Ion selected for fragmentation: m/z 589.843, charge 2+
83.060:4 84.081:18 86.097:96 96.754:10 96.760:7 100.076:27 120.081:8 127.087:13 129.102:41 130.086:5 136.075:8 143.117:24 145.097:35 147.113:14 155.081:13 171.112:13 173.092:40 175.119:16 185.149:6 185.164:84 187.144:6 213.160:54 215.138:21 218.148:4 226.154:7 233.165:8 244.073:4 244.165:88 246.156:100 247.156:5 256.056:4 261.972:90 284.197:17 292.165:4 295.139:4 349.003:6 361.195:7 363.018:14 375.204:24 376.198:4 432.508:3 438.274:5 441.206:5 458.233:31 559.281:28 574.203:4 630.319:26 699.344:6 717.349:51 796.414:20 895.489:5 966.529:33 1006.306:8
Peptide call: IVAVDGSVYKK - 99%
Mods: none
Chemical formula: C54H91N13O16
Calculated monoisotopic mass: 1177.6707 Da
Bond coverage: 5 of 10
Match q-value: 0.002
From protein: Phosphotransferase (TRIADDRAFT_50939, B3S8Y6)
Protein positions: 357-367
Stretches of unproven order: I1-V2, D5-V8, Y9-K10
Fragment annotation: 84.081 immonium K-NH3, 86.097 immonium L/I, 129.102 y1-H2O, 130.086 y1-NH3, 136.075 immonium Y, 147.113 y1, 185.164 a2, 213.160 b2, 284.197 b3, 438.274 y3, 796.414 y7, 895.489 y8, 966.529 y9

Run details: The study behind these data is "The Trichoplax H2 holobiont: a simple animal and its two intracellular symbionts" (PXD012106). The sample originates from Trichoplax sp. H2. Sample details: material: whole animals. Proteolytic enzyme: trypsin. Instrument = Q Exactive; fragmentation = HCD.